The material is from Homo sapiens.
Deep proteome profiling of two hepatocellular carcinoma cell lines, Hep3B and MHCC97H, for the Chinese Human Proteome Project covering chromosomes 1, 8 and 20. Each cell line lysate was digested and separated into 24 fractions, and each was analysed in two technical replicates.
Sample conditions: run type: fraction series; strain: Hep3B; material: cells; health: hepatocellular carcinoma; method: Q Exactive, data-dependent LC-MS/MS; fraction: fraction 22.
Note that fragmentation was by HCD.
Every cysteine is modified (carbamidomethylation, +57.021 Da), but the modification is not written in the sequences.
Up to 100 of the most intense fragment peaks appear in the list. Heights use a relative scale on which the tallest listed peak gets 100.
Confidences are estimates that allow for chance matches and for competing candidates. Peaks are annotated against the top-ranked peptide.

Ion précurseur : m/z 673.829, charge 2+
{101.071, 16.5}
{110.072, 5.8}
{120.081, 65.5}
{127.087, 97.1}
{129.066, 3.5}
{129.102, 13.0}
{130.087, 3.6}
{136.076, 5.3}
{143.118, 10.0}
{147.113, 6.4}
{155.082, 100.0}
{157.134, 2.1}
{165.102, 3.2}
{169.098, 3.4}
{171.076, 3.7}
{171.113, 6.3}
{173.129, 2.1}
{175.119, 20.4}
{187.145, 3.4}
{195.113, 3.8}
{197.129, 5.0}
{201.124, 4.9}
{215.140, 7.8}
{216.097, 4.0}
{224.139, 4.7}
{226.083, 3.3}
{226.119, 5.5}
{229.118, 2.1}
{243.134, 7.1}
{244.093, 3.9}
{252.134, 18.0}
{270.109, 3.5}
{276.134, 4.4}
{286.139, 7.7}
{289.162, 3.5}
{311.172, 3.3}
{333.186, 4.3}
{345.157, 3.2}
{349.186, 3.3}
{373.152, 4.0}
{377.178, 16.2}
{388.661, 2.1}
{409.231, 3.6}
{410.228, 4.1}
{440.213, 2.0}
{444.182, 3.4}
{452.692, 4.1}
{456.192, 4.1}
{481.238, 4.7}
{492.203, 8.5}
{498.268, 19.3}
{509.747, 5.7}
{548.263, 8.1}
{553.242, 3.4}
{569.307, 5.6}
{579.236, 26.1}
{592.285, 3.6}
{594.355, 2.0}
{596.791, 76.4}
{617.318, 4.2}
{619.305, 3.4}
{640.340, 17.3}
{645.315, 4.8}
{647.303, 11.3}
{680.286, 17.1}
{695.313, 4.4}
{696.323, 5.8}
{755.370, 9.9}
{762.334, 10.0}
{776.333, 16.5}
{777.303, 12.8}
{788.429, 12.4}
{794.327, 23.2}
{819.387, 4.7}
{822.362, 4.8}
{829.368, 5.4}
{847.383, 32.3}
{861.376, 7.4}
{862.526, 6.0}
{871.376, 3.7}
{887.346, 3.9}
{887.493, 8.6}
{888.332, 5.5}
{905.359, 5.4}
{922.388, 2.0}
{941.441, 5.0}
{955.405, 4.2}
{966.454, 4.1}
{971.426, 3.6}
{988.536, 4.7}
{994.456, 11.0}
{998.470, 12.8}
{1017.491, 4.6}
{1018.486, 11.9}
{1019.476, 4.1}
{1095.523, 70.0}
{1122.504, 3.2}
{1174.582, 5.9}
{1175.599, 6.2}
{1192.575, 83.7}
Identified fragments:
175.119: y1
498.268: y4
569.307: y5
640.340: y6
755.370: y7
941.441: y8
998.470: y9
1095.523: y10
548.263: y10^2
1192.575: y11
596.791: y11^2
645.315: y12^2
155.082: b2
252.134: b3
349.186: b4
592.285: b6
481.238: y4-NH3
127.087: a2
224.139: a3
169.098: AP internal
195.113: PP internal
373.152: WDA internal
553.242: PPGWD internal
Candidates, best first: {"GPPPGWDAAPPER": "secure"}
Modifications: none
Elemental formula: C61H87N17O18
Theoretical neutral mass: 1345.6415 Da
Bonds covered: 10 of 12
From protein: APOBEC1 complementation factor (A1CF, Q9NQ94)
Position in protein: 42-54
Observed mass: 1345.643 Da
Stretches of unproven order: P10-E12